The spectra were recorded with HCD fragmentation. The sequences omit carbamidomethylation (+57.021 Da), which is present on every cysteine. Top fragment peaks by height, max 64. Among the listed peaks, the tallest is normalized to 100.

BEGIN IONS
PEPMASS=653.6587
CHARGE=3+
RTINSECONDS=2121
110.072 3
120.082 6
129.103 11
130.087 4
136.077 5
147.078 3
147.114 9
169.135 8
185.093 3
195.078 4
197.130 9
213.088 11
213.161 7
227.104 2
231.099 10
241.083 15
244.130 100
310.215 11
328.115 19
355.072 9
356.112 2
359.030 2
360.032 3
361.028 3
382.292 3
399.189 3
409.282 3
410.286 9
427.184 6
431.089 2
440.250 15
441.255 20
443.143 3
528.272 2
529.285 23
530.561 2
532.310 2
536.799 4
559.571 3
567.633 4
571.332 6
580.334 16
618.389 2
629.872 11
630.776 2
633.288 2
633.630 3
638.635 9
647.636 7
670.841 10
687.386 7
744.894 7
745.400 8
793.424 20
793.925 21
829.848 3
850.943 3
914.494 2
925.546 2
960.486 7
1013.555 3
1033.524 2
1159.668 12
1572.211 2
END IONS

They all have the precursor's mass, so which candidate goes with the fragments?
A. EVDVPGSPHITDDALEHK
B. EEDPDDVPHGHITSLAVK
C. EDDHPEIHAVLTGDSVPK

Answer: B (EEDPDDVPHGHITSLAVK).

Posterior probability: 0.99
Marked peaks: 110.072 = H immonium, 129.103 = y1-H2O, 130.087 = y1-NH3, 147.114 = y1, 231.099 = a2, 241.083 = b2-H2O, 328.115 = DPD internal, 356.112 = b3-H2O, 427.184 = PDDV internal, 443.143 = DPDD internal, 529.285 = y15 3+, 567.633 = y16 3+, 571.332 = y11-H2O 2+, 580.334 = y11 2+, 618.389 = y6, 629.872 = y12 2+, 687.386 = y13 2+, 744.894 = y14 2+, 745.400 = y14 2+ M+1, 793.424 = y15 2+, 793.925 = y15 2+ M+1, 850.943 = y16 2+, 925.546 = y9, 1159.668 = y11